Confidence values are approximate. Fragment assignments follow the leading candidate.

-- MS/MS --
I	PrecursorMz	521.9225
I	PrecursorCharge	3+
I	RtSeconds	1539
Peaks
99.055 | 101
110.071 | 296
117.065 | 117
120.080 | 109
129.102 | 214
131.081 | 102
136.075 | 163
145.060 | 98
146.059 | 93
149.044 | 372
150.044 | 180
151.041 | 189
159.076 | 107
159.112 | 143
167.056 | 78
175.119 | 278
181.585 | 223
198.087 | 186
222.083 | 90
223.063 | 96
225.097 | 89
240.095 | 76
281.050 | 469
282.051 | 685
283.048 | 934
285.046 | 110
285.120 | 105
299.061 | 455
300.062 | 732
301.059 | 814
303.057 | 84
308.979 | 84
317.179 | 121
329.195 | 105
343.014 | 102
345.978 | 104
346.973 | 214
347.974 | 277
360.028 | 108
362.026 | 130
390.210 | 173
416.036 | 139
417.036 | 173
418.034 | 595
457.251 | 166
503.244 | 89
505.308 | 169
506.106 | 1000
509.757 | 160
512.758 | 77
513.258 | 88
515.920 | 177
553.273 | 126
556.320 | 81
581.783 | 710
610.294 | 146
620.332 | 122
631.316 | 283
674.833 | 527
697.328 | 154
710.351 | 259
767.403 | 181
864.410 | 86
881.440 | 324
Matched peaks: 175.119: y1 | 505.308: y4 | 620.332: y5 | 767.403: y6 | 881.440: y7 | 509.757: y8++ | 553.273: y9++ | 581.783: y10++ | 631.316: y11++ | 674.833: y12++ | 710.351: y13++ | 145.060: b2 | 864.410: y7-NH3 | 198.087: b3-H2O | 285.120: b4-H2O | 117.065: a2 | 515.920: p-H2O+++ | 110.071: H immonium | 120.080: F immonium
Interpretation: GSASVGSHNFDTTKR 99%
Mods: none
Calculated monoisotopic mass: 1562.7437 Da
Cleavages seen: 11 of 14
From protein: Collagen alpha-1(VI) chain (COL6A1, P12109)
Position in protein: 836-850
Organism: Homo sapiens

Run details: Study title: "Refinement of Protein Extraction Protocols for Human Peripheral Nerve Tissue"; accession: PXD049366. Sampled organism(s): Homo sapiens. Sample conditions: material: sural nerve tissue, fresh frozen; extract: RIPA buffer then 8 M urea, Bullet Blender; dose: 600 µg tissue. The protease used was trypsin. The spectra come from Orbitrap Eclipse, and fragmentation was by HCD.